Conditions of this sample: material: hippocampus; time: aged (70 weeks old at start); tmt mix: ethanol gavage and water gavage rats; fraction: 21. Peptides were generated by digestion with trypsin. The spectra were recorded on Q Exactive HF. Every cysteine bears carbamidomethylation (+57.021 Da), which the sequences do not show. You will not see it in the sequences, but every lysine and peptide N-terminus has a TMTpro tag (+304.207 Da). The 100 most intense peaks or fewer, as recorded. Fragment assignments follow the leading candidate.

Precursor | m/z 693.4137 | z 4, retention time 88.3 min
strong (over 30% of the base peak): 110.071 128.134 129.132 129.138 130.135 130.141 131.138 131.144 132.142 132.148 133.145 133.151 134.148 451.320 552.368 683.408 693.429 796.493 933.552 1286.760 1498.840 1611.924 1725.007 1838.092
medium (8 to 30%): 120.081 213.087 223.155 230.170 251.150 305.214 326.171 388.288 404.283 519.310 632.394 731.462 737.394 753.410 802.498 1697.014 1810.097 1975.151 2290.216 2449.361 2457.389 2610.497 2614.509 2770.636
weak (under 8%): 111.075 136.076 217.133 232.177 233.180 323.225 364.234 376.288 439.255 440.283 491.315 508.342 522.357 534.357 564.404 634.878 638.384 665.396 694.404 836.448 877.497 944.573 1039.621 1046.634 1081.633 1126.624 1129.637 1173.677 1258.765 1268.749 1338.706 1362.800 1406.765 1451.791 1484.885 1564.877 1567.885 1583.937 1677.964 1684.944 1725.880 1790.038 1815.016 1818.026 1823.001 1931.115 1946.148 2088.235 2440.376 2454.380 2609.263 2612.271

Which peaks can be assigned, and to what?
451.320	y1
552.368	y2
683.408	y3
796.493	y4
933.552	y5
1046.634	y6
1484.885	y10
404.283	b1
491.315	b2
638.384	b3
753.410	b4
1286.760	b6
1498.840	b8
1611.924	b9
1725.007	b10
1838.092	b11
1975.151	b12
2088.235	b13
534.357	y2-H2O
665.396	y3-H2O
836.448	b5-H2O
1268.749	b6-H2O
634.878	b6-H2O^2
376.288	a1
1258.765	a6
1583.937	a9
1697.014	a10
1810.097	a11
2770.636	precursor
213.087	PD internal
223.155	LH-CO internal
251.150	LH internal
326.171	PDL internal
364.234	LLH internal
439.255	PDLL internal
110.071	H immonium
120.081	F immonium
305.214	intact tag
128.134	reporter
129.132	reporter
129.138	reporter
130.135	reporter
130.141	reporter
131.138	reporter
131.144	reporter
132.142	reporter
132.148	reporter
133.145	reporter
133.151	reporter
134.148	reporter
111.075	H immonium M+1

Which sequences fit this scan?
* VSFDTKPDLLLHLMTK (confidence 99%)